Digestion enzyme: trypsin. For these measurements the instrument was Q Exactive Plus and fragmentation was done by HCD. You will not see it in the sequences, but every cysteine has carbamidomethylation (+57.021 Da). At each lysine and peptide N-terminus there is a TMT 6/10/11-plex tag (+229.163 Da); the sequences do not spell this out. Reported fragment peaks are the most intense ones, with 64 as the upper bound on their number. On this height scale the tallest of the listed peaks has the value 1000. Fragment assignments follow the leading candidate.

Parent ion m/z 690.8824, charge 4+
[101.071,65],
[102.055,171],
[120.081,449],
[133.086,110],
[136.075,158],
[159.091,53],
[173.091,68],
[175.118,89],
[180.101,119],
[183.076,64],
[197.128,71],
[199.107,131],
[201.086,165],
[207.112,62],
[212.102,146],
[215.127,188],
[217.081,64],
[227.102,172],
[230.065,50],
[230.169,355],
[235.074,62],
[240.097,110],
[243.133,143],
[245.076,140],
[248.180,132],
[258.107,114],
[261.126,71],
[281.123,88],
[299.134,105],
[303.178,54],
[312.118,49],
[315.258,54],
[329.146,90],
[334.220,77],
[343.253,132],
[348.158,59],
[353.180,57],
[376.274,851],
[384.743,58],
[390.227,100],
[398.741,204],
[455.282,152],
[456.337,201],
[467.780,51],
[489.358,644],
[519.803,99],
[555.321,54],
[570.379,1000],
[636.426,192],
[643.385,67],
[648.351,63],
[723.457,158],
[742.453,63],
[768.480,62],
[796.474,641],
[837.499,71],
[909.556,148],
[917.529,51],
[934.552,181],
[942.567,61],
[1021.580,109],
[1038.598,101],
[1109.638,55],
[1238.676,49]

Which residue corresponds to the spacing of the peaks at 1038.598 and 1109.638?
Spacing 71.040 -> alanine (A), residue mass 71.037.

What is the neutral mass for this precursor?
Subtract 1.00728 from the m/z and multiply the result by 4: 2759.500 Da.

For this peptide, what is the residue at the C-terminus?
K, lysine.

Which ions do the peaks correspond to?
y1 376.274
y2 489.358
y3 636.426
y4 723.457
y5 837.499
y6 934.552
y6++ 467.780
y7 1021.580
b1 343.253
b2 456.337
b3 570.379
b5 796.474
b6 909.556
b7 1038.598
b8 1109.638
b9 1238.676
y6-NH3 917.529
a1 315.258
a5 768.480
int EA-CO 173.091
int EA-H2O 183.076
int PE-CO 199.107
int EA 201.086
int NP 212.102
int PE 227.102
int M(+15.99)S 235.074
int EQ-H2O 240.097
int EI 243.133
int EQ 258.107
int LM(+15.99) 261.126
int SPN-H2O 281.123
int SPN 299.134
int AEQ 329.146
int LM(+15.99)S 348.158
imm Q 101.071
imm E 102.055
imm F 120.081
tag ion 230.169

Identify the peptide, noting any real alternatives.
LLNPEIEAEQILM(+15.99)SPNSFIK - 0.99

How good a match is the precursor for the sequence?
Compared with the calculated m/z (690.8869), the error amounts to -6.5 ppm.